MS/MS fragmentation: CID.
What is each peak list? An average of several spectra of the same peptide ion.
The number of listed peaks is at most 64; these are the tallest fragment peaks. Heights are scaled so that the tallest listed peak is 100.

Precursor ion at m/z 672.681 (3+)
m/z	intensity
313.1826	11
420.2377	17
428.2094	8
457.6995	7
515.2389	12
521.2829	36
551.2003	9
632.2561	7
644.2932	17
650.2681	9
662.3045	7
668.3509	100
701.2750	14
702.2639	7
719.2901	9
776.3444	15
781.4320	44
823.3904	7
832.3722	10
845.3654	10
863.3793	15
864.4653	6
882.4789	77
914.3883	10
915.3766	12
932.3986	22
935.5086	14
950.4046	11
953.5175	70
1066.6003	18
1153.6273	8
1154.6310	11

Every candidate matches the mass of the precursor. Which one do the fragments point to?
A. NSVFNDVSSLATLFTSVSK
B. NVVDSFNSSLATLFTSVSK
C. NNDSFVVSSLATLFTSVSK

B

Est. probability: 0.99
Ion assignments:
- y4, 420.2377
- y5, 521.2829
- y6, 668.3509
- y7, 781.4320
- y8, 882.4789
- y9, 953.5175
- y10, 1066.6003
- y11, 1153.6273
- b3, 313.1826
- b4, 428.2094
- b5, 515.2389
- b6, 662.3045
- b7, 776.3444
- b8, 863.3793
- b9, 950.4046
- y8-18, 864.4653
- y9-18, 935.5086
- b6-18, 644.2932
- b8-18, 845.3654
- b9-18, 932.3986
- y11 M+1, 1154.6310